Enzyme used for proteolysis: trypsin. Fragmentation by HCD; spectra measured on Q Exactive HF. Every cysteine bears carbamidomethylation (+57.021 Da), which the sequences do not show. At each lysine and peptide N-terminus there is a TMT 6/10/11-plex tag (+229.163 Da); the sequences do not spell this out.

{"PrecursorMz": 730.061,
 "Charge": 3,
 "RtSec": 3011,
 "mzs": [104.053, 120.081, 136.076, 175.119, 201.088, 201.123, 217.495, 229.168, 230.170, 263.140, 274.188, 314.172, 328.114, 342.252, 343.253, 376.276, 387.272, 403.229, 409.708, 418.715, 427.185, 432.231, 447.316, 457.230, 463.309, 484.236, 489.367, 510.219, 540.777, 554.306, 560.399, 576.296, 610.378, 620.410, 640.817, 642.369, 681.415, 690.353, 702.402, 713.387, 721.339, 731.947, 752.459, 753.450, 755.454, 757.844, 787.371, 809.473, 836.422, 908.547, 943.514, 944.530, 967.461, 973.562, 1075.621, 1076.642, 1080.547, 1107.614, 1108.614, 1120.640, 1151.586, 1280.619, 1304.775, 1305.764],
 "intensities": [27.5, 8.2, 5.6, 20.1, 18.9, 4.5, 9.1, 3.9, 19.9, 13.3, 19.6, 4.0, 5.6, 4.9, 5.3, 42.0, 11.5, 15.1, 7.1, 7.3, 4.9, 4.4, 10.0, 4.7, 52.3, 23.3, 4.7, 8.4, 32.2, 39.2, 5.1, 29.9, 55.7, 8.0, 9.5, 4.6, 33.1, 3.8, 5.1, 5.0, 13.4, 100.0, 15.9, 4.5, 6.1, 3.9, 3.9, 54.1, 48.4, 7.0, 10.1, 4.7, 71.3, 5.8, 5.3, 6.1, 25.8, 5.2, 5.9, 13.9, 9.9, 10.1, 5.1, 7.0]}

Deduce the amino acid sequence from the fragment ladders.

A precursor at m/z 730.061 with charge 3+ means a neutral mass of 2187.161 Da.

y series (read from the C-terminus; start 19.018, water plus a proton):
y1 376.276: +357.258 = K(+229.16)
y2 463.309: +87.033 = S
y3 610.378: +147.069 = F
y4 681.415: +71.037 = A
y5 752.459: +71.044 = A
y6 809.473: +57.014 = G
y7 908.547: +99.074 = V
y9 1108.614: +200.067 = tentatively A + E, order unknown
Gap between the last y ion and the whole peptide (MH+): 1079.55 = an unassigned stretch

Start at 1.007 (a proton) and follow the b series from the N-terminus:
b 836.422: +835.415 = an unassigned stretch
b 967.461: +131.039 = M
b 1080.547: +113.086 = L/I
b 1151.586: +71.039 = A
b 1280.619: +129.033 = E

That gives [835.415 Da]MLAEVGAAFSK; these steps do not settle the rest. L is written for L/I.

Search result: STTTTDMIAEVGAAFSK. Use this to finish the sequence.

835.415: (tmt)-STTTTD, 835.413 by calculation
Its calculated mass is 2187.150 Da, and the precursor gives 2187.161.

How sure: 99%
Peak assignments: y1+ at 376.276, y2+ at 463.309, y3+ at 610.378, y4+ at 681.415, y5+ at 752.459, y6+ at 809.473, y7+ at 908.547, y9+ at 1108.614, b6+ at 836.422, b7+ at 967.461, b8+ at 1080.547, b9+ at 1151.586, b10+ at 1280.619, internal-AE at 201.088, internal-IAE at 314.172, imm. M at 104.053, imm. F at 120.081, whole tag at 230.170